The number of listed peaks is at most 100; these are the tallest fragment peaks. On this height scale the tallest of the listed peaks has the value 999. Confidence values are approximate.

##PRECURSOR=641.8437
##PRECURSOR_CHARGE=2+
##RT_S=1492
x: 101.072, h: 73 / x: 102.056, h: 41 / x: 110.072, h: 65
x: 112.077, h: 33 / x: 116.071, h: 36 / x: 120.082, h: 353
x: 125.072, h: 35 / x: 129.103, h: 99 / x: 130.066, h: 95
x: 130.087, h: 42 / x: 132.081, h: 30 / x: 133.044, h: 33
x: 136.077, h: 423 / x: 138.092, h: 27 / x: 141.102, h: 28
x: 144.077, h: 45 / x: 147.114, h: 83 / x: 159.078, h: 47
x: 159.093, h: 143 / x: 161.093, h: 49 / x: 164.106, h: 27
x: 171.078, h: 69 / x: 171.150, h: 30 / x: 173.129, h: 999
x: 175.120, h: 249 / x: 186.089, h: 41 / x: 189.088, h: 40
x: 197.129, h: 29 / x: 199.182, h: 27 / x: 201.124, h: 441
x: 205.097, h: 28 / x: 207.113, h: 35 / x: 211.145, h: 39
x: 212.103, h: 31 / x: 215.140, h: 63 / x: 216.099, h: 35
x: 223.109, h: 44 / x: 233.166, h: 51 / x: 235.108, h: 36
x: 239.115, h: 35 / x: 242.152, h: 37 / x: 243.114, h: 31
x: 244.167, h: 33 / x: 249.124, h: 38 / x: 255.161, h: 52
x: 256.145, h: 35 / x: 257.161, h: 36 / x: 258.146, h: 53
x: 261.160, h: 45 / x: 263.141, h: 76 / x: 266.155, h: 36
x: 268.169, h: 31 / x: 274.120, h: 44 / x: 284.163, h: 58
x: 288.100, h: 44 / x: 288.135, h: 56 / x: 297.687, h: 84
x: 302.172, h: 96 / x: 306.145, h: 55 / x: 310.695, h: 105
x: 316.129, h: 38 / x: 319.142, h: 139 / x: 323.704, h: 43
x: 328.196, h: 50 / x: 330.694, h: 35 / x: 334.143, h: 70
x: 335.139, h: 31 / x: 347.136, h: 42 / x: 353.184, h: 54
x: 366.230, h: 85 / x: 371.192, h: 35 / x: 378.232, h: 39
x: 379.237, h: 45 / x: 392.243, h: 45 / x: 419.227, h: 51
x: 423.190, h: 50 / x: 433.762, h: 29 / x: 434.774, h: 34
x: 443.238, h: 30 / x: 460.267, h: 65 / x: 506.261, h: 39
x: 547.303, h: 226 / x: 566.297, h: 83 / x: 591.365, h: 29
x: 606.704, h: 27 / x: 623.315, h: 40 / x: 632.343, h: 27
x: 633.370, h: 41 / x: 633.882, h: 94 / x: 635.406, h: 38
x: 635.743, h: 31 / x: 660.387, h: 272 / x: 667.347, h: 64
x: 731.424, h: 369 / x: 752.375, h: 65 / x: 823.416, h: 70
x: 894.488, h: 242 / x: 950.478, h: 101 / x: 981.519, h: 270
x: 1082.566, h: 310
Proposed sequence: SLTSYAISWVR
Match probability: 0.99
Elemental formula: C59H91N15O17; Calculated monoisotopic mass: 1281.6717 Da; Precursor mass error: +0.9 ppm; Bonds covered: 8 of 10; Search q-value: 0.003; Neutral mass: 1281.673 Da; Termini: one end was not made by the enzyme; Order taken from the database: S1-L2, W9-V10
Ions assigned:
136.077 → Imm-Y
159.093 → Imm-W
161.093 → internal-TS-CO
171.078 → internal-TS-H2O
173.129 → a2
175.120 → y1
189.088 → internal-TS
197.129 → internal-LT-H2O
201.124 → b2
207.113 → internal-YA-CO
215.140 → internal-LT
235.108 → internal-YA
257.161 → y2-NH3
274.120 → internal-SW
284.163 → b3-H2O
302.172 → b3
330.694 → y5^2+
371.192 → b4-H2O
423.190 → internal-TSYA
443.238 → y3-NH3
460.267 → y3
547.303 → y4
660.387 → y5
731.424 → y6
823.416 → b8
894.488 → y7
981.519 → y8
1082.566 → y9

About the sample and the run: The proteins were cleaved with trypsin. Instrument: Q Exactive HF (fragmentation by HCD).